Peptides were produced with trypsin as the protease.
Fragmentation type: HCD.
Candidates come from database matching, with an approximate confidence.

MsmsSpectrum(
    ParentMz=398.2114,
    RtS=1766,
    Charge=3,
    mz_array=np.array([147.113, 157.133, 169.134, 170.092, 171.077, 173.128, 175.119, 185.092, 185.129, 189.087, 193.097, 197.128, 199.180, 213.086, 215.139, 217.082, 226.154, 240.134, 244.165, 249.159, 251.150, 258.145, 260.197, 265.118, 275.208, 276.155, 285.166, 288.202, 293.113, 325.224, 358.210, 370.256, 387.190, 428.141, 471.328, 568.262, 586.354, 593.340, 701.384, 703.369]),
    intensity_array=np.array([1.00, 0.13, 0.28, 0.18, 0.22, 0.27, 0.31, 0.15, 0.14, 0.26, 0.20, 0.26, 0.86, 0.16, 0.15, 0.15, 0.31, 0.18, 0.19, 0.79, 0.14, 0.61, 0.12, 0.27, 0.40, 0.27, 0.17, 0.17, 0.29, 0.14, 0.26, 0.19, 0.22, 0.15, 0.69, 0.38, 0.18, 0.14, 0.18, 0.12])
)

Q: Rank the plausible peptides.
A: YLGGTDDPVKK
Assignment confidence: near certain

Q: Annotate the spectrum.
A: 147.113 y1; 249.159 a2; 275.208 y2; 285.166 y5-NH3^2; 325.224 int. PVK; 471.328 y4; 586.354 y5; 701.384 y6

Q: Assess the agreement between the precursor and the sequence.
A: The error is -1.0 ppm, given a calculated m/z of 398.2118.

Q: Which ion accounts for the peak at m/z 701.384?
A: Ion y6 is the peak at m/z 701.384: the last 6 residues (DDPVKK), charge 1+.